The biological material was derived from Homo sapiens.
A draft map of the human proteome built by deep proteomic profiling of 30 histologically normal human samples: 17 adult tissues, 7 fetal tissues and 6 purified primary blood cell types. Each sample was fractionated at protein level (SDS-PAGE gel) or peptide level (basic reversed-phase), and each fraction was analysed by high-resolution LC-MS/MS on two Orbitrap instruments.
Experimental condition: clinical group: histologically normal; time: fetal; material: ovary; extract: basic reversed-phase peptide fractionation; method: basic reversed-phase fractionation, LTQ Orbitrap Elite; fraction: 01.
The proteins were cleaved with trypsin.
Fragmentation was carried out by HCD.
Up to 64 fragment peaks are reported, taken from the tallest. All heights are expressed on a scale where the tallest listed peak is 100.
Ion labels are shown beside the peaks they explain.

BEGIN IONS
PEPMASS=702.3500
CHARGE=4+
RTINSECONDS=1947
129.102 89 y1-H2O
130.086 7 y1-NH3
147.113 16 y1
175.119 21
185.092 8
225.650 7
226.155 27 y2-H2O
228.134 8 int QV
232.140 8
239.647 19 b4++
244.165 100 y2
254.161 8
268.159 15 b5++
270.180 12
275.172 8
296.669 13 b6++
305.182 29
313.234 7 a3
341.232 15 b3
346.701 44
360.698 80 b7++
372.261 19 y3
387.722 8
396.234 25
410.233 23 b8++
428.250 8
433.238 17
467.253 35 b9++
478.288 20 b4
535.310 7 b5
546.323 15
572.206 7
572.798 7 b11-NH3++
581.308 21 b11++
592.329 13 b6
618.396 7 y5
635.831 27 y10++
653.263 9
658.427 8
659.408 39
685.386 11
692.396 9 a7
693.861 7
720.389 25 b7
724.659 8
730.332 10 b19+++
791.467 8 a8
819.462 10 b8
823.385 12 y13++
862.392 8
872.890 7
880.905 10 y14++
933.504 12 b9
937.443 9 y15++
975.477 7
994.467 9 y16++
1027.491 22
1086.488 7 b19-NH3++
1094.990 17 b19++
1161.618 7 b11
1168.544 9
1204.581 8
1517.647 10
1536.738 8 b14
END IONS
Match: RLAHGGQVNLDMEDHRDEDFVKPK
Posterior probability: 99%
Modified residues: none; Precursor mass error: +3.3 ppm; Intensity explained: 66%; Backbone bonds with an ion: 14 of 23; Protein: NSFL1 cofactor p47 (NSFL1C, Q9UNZ2); Organism: Homo sapiens